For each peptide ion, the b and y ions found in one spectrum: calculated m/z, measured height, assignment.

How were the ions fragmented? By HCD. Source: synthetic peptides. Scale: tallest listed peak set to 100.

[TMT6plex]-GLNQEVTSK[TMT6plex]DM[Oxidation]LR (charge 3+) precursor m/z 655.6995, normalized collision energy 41
175.119; 100 = y1
287.192; 58 = b1
288.203; 33 = y2
400.276; 59 = b2
435.238; 13 = y3
514.319; 79 = b3
550.265; 1 = y4
597.839; 1 = y8^2
642.377; 65 = b4
662.361; 8 = y9^2
708.417; 10 = b9^2
726.390; 8 = y10^2
765.930; 60 = b10^2
771.420; 87 = b5
839.448; 5 = b11^2
839.953; 3 = y12^2
870.488; 27 = b6
971.536; 15 = b7
1058.568; 6 = b8
1095.603; 1 = y7

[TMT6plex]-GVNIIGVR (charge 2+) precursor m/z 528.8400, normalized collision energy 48
175.119; 50 = y1
274.187; 3 = y2
287.192; 17 = b1
331.209; 8 = y3
386.260; 20 = b2
444.293; 6 = y4
500.303; 100 = b3
557.377; 3 = y5
613.387; 31 = b4
671.420; 3 = y6
726.471; 5 = b5
770.488; 1 = y7
783.493; 6 = b6

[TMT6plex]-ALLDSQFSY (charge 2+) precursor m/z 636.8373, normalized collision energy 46
182.081; 30 = y1
269.113; 11 = y2
301.207; 49 = b1
414.291; 79 = b2
527.375; 40 = b3
642.402; 100 = b4
729.434; 20 = b5
857.493; 6 = b6

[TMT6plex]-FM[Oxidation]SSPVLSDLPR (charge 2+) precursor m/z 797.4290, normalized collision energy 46
175.119; 66 = y1
272.172; 52 = y2
377.239; 37 = b1
385.256; 100 = y3
500.283; 8 = y4
524.274; 7 = b2
587.315; 5 = y5
611.306; 3 = b3
698.338; 9 = b4
700.399; 5 = y6
799.467; 2 = y7
896.520; 21 = y8
983.552; 17 = y9
1070.584; 8 = y10
1094.575; 3 = b8

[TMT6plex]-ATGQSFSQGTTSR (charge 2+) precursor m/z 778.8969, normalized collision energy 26
175.119; 43 = y1
262.151; 13 = y2
301.207; 100 = b1
363.199; 8 = y3
402.255; 48 = b2
459.276; 19 = b3
521.268; 17 = y5
587.335; 38 = b4
628.797; 6 = y12^2
649.326; 11 = y6
674.367; 28 = b5
736.358; 27 = y7
821.435; 34 = b6
883.427; 19 = y8
908.468; 27 = b7
970.459; 34 = y9
1036.526; 28 = b8
1093.548; 12 = b9
1098.517; 10 = y10
1155.539; 41 = y11
1256.587; 81 = y12
1295.643; 9 = b11

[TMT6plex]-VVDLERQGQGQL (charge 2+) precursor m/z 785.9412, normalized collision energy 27
260.160; 3 = y2
317.182; 5 = y3
329.239; 60 = b1
428.307; 27 = b2
445.241; 1 = y4
471.285; 7 = b6^2
502.262; 3 = y5
535.314; 9 = b7^2
543.334; 100 = b3
563.825; 4 = b8^2
627.854; 16 = b9^2
630.321; 5 = y6
656.418; 9 = b4
720.394; 59 = b11^2
915.464; 7 = y8
941.562; 5 = b6
1028.548; 45 = y9
1069.620; 2 = b7
1143.575; 12 = y10
1242.644; 22 = y11
1254.700; 2 = b9

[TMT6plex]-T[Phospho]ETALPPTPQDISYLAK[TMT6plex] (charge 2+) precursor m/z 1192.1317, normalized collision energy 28
376.276; 10 = y1
411.184; 5 = b1
447.313; 5 = y2
540.227; 3 = b2
560.397; 3 = y3
641.274; 2 = b3
712.312; 9 = b4
723.460; 2 = y4
779.938; 14 = y12^2
810.492; 2 = y5
825.396; 100 = b5
923.576; 6 = y6
1120.549; 2 = b8
1263.715; 9 = y9
1461.815; 4 = y11
1558.868; 88 = y12
1671.952; 6 = y13
1742.989; 2 = y14

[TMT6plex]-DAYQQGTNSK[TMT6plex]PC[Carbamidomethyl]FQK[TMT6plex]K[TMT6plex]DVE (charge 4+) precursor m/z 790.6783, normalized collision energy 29
345.197; 51 = b1
416.234; 34 = b2
536.966; 4 = y9^3
538.839; 9 = y5^2
579.298; 38 = b3
602.869; 4 = y6^2
656.051; 8 = y10^3
676.403; 8 = y7^2
685.062; 15 = y11^3
707.356; 34 = b4
719.414; 9 = y4
723.076; 9 = y12^3
756.418; 4 = y8^2
756.759; 9 = y13^3
775.766; 15 = y14^3
776.412; 100 = b10^2
804.945; 91 = y9^2
814.433; 8 = b15^3
818.452; 8 = y15^3
835.415; 15 = b5
861.139; 6 = y16^3
892.436; 8 = b6
915.493; 6 = y17^3
933.519; 6 = b16^3
939.172; 13 = y18^3
983.574; 4 = y10^2
1027.090; 8 = y11^2
1084.111; 8 = y12^2
1107.527; 6 = b8
1134.635; 6 = y13^2
1163.146; 11 = y14^2
1608.882; 6 = y9

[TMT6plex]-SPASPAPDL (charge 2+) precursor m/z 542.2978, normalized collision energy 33
132.102; 3 = y1
247.129; 10 = y2
317.202; 16 = b1
344.182; 100 = y3
415.219; 2 = y4
485.292; 14 = b3
512.271; 3 = y5
572.324; 46 = b4
669.377; 5 = b5
740.414; 100 = b6
952.494; 4 = b8

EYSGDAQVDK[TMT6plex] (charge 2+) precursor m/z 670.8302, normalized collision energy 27
293.113; 14 = b2
376.276; 33 = y1
380.145; 3 = b3
395.237; 3 = y5^2
452.750; 2 = y6^2
491.303; 100 = y2
524.777; 17 = y8^2
552.194; 6 = b5
590.371; 90 = y3
606.309; 5 = y9^2
623.231; 10 = b6
718.430; 48 = y4
751.289; 8 = b7
789.467; 25 = y5
850.358; 5 = b8
904.494; 7 = y6
961.515; 15 = y7
1048.547; 12 = y8

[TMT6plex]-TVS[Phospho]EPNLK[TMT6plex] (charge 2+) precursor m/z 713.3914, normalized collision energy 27
331.218; 26 = b1
376.276; 36 = y1
430.286; 33 = b2
489.360; 7 = y2
597.285; 4 = b3
700.456; 100 = y4
726.327; 33 = b4
829.498; 46 = y5
996.496; 10 = y6
1050.507; 9 = b7